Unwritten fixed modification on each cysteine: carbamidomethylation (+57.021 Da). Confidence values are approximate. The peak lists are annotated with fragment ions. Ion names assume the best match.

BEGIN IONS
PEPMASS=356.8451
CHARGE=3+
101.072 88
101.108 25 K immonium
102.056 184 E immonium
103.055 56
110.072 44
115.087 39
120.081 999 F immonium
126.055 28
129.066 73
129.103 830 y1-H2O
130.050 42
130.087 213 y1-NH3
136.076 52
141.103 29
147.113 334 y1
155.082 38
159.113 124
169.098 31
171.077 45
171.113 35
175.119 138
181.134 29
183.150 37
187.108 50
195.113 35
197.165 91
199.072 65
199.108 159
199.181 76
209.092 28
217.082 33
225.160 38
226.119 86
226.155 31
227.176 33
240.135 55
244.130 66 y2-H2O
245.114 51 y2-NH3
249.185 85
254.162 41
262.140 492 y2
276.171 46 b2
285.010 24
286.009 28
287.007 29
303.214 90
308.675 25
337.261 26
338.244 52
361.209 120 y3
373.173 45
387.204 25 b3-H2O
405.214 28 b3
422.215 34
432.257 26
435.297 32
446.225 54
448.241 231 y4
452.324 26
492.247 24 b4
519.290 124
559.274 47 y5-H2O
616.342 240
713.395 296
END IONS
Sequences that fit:
#1 FKESESVDK, 99%
Modified residues: none | Monoisotopic mass: 1067.5135 Da | Mass error: -0.0 ppm | Bond coverage: 7 of 8 | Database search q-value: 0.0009 | Protein: Heterogeneous nuclear ribonucleoprotein D0 (Hnrnpd, Q60668) | Species: Mus musculus | Measured neutral mass: 1067.513 Da

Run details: Organism of origin: Mus musculus. Proteolytic enzyme: trypsin. Note that the instrument was Q Exactive HF. Charge deconvolution was applied to those fragments whose charge was readable.